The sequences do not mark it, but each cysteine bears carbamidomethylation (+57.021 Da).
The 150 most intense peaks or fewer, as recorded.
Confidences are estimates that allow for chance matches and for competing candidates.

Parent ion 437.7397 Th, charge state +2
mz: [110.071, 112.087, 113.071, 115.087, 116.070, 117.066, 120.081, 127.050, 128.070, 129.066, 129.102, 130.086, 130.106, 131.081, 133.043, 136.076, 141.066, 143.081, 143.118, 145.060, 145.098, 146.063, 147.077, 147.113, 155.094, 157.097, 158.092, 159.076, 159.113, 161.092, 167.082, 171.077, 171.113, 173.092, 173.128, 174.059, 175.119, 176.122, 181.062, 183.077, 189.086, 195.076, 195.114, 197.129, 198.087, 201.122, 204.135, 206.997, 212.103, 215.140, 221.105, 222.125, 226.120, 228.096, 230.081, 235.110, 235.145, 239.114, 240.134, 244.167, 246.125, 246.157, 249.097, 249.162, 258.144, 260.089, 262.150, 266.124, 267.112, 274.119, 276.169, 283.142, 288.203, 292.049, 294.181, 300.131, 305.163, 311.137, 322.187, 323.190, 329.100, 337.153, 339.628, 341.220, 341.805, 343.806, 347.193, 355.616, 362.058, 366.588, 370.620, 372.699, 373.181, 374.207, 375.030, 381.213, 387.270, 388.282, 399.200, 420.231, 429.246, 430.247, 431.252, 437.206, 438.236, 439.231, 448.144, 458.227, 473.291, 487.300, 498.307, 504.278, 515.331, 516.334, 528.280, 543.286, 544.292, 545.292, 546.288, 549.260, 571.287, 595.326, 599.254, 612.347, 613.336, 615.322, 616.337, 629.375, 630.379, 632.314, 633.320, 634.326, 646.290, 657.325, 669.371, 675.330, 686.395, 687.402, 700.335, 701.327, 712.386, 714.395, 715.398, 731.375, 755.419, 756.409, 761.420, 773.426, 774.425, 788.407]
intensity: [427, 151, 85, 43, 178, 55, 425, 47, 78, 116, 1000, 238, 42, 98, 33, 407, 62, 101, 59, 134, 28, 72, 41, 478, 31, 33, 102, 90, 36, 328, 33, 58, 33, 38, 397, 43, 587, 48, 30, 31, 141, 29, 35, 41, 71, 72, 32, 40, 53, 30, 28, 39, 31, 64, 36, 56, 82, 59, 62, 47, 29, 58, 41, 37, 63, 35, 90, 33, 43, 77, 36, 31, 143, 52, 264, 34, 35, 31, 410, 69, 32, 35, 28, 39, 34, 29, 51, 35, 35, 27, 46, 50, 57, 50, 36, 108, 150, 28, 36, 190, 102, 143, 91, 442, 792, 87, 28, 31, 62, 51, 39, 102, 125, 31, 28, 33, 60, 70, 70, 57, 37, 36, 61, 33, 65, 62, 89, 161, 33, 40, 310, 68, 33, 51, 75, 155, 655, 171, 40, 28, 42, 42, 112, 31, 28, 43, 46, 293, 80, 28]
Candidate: TSGNQVIR
Conf.: very high
Modifications: none; Theoretical neutral mass: 873.4668 Da; Mass error: -2.3 ppm; Backbone bonds with an ion: 7 of 7; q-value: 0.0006; Protein: Isoform 6 of Dynamin-1 (Dnm1, P39053-6); Position in protein: 511-518; Precursor neutral mass: 873.465 Da
Peak identities:
ion	m/z
imm. R-NH3	112.09
y1-NH3	158.09
a2	161.09
b2-H2O	171.08
y1	175.12
y1 isotope	176.12
b2	189.09
b3-H2O	228.10
y2	288.20
GNQ internal	300.13
QVI internal	341.22
y3	387.27
GNQV internal	399.20
y4-NH3	498.31
y4	515.33
y4 isotope	516.33
y5-NH3	612.35
y5	629.38
y5 isotope	630.38
y6-NH3	669.37
y6	686.40
y6 isotope	687.40
y7-H2O	755.42
y7-NH3	756.41
y7	773.43
y7 isotope	774.43

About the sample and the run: The biological source of the sample is Mus musculus. The sample was digested using trypsin. Spectra were recorded on Orbitrap Exploris 480 using HCD fragmentation.